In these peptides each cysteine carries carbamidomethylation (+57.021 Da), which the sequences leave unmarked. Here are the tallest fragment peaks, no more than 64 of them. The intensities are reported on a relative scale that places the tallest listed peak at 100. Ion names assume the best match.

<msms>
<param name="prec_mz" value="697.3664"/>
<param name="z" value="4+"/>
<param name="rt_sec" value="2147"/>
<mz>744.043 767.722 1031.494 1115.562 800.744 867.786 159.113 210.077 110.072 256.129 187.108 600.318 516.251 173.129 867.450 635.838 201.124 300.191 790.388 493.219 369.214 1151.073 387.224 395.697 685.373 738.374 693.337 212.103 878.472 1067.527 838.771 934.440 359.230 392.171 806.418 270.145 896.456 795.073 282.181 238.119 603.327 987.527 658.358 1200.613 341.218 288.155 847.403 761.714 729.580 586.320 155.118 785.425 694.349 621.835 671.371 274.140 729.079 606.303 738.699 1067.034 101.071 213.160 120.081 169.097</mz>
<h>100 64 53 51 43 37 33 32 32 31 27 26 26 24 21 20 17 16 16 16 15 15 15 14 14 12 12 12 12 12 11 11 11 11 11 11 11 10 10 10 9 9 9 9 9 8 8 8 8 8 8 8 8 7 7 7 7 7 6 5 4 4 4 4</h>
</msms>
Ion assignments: imm. H = 110.072; a2 = 159.113; b2-H2O = 169.097; internal SI-CO = 173.129; b2 = 187.108; internal SI = 201.124; internal PGG = 212.103; internal IV = 213.160; b3-H2O = 256.129; internal SSI-H2O = 270.145; b3 = 274.140; internal SIV-H2O = 282.181; internal SSI = 288.155; internal SIV = 300.191; a4 = 359.230; b4-H2O = 369.214; b4 = 387.224; y3 = 392.171; y7++ = 395.697; y4 = 493.219; y10++ = 516.251; y5 = 606.303; y6 = 693.337; y23+++ = 744.043; y24+++ = 767.722; y7 = 790.388; y25+++ = 800.744; y8 = 847.403; y27+++ = 867.450; y27+++ isotope = 867.786; b19++ = 878.472; y28+++ = 896.456; y9 = 934.440; y10 = 1031.494; y22++ = 1067.034; y22++ isotope = 1067.527; y23++ = 1115.562; y24++ = 1151.073; y25++ = 1200.613
Plausible peptides:
  VSSIVAPGGALREGHGGPLPSGPSLTGCR (prob. 99%)
Mods: only the fixed ones
Elemental formula: C118H196N38O38S
Calculated mass: 2785.4293 Da
Mass error: +2.6 ppm
Matched intensity: 76%
Backbone bonds with an ion: 15 of 28
Observed mass: 2785.436 Da

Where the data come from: The sample comes from Homo sapiens. Experimental condition: strain: U2OS; material: cells; method: Q Exactive HF; fraction: F6. The enzyme used for digestion was trypsin. Fragmentation was carried out by HCD.